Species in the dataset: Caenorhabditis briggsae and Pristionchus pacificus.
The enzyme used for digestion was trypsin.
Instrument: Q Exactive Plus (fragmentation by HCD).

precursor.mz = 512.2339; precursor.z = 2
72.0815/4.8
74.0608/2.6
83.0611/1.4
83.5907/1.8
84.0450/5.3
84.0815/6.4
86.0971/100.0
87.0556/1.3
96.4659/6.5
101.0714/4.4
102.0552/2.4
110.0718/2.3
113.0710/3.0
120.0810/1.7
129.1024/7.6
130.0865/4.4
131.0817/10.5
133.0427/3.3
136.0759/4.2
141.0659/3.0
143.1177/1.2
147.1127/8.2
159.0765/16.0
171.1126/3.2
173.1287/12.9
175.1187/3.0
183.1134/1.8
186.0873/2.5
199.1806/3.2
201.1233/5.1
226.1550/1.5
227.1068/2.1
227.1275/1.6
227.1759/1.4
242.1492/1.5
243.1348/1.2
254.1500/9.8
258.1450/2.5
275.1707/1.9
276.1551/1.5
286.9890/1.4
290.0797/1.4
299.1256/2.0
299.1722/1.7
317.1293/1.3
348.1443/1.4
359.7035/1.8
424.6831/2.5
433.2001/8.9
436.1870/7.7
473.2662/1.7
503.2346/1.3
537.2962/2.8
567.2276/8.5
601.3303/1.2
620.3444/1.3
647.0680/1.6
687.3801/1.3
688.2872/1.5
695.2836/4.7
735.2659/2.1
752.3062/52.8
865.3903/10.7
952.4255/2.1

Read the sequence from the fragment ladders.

Taking the precursor at m/z 512.2339 with its charge of 2+, we get a neutral mass of 1022.453 Da.

y ions in order from the C-terminus, measured from water plus a proton (19.018):
y1 147.1127: +128.0949 = K
y2 276.1551: +129.0424 = E
y3 436.1870: +160.0319 = C(+57.02)
y4 567.2276: +131.0406 = M
y5 695.2836: +128.0560 = Q
y6 752.3062: +57.0226 = G
y7 865.3903: +113.0841 = L/I
y8 952.4255: +87.0352 = S
Subtracting the last y ion from MH+: 71.04 = A

This spectrum was matched to ASIGQMC[Carbamidomethyl]EK, which has a computed mass of 1022.453 Da. The ladders do not distinguish L from I.

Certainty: confident
Ions assigned:
* 147.1127 = y1
* 276.1551 = y2
* 436.1870 = y3
* 567.2276 = y4
* 695.2836 = y5
* 348.1443 = y5²⁺
* 752.3062 = y6
* 865.3903 = y7
* 433.2001 = y7²⁺
* 952.4255 = y8
* 159.0765 = b2
* 129.1024 = y1-H2O
* 130.0865 = y1-NH3
* 258.1450 = y2-H2O
* 424.6831 = y7-NH3²⁺
* 141.0659 = b2-H2O
* 254.1500 = b3-H2O
* 131.0817 = a2
* 503.2346 = parent-H2O²⁺
* 143.1177 = int(IG-CO)
* 171.1126 = int(IG)
* 173.1287 = int(SI-CO)
* 183.1134 = int(SI-H2O)
* 186.0873 = int(GQ)
* 201.1233 = int(SI)
* 290.0797 = int(C[Carbamidomethyl]E)
* 299.1722 = int(IGQ)
* 317.1293 = int(GQM)
* 84.0450 = Imm-E-H2O
* 84.0815 = Imm-K-NH3
* 86.0971 = Imm-L/I
* 101.0714 = Imm-Q
* 102.0552 = Imm-E
* 133.0427 = Imm-C(cam)